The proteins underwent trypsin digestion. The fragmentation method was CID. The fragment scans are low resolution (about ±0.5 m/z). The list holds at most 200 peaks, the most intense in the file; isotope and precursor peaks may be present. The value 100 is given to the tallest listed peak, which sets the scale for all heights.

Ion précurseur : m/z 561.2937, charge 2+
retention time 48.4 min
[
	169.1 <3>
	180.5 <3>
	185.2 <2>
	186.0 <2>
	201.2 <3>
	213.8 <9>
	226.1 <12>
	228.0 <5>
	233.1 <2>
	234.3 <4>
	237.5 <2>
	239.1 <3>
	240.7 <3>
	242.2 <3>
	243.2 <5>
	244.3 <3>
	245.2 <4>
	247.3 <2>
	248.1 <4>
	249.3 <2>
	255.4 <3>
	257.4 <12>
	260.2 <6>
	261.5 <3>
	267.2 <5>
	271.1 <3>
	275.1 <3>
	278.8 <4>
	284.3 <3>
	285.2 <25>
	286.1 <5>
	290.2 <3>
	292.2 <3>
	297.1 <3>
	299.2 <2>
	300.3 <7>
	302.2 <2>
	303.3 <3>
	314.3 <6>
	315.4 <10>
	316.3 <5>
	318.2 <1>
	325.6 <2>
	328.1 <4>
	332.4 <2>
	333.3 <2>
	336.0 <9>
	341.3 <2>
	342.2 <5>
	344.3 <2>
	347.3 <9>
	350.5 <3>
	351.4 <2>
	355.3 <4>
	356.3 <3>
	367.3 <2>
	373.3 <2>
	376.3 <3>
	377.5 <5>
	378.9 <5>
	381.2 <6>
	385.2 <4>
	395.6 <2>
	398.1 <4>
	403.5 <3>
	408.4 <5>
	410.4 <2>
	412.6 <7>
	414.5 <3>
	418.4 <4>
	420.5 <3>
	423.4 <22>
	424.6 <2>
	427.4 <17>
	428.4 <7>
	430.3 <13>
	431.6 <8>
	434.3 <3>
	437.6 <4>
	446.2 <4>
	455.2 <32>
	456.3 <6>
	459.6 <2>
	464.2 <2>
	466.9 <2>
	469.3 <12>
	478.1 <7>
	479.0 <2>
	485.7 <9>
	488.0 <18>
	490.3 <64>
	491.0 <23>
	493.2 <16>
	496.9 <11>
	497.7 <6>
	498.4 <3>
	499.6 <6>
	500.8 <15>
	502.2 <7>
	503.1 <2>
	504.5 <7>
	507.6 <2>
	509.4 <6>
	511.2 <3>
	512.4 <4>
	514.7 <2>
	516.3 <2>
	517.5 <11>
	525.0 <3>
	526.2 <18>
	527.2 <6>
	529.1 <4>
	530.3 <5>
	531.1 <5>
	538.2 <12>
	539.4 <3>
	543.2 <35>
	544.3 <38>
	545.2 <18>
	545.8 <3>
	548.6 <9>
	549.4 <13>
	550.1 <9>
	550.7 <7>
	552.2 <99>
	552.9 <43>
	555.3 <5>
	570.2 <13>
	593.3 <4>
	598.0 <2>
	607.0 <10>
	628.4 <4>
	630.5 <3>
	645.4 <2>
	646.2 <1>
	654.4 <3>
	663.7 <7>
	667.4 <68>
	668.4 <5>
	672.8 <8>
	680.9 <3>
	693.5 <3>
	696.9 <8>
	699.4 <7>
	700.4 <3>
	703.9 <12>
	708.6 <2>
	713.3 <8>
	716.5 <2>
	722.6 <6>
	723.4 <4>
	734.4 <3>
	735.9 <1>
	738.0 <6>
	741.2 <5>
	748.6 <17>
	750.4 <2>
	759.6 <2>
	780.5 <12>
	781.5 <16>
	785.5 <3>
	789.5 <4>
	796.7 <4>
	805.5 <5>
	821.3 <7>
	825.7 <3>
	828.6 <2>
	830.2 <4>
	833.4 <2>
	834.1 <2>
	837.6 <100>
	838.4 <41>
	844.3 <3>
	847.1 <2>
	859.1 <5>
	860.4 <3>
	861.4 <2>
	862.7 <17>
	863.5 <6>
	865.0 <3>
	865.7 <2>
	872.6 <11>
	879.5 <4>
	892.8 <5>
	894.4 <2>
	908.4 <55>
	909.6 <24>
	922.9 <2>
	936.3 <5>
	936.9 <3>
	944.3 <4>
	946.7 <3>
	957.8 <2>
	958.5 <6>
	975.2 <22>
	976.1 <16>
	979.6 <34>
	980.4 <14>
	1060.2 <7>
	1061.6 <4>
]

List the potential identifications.
AAAAGIDEYLK (confidence 0.99)

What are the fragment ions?
y2+ at 260.2; y3+ at 423.4; y5+ at 667.4; y6+ at 780.5; y7+ at 837.6; y8+ at 908.4; y9+ at 979.6; y9++ at 490.3; b4+ at 285.2; b5+ at 342.2; b6+ at 455.2; b7+ at 570.2; b8+ at 699.4; b4-H2O+ at 267.2; y3+ M+1 at 424.6; b6+ M+1 at 456.3; y5+ M+1 at 668.4; b8+ M+1 at 700.4; y7+ M+1 at 838.4; y9+ M+1 at 980.4

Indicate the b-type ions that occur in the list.
b4, b5, b6, b7 and b8.

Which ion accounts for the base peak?
m/z 837.6 = y7+; the last 7 residues (GIDEYLK), charge 1+.

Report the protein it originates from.
Glutamate synthase (NADPH/NADH) small chain (SAMN02745229_00054, A0A1M5PPK3, Butyrivibrio fibrisolvens), residues 453 to 463.

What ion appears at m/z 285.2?
m/z 285.2, ion b4+, the first 4 residues (AAAA), charge 1+.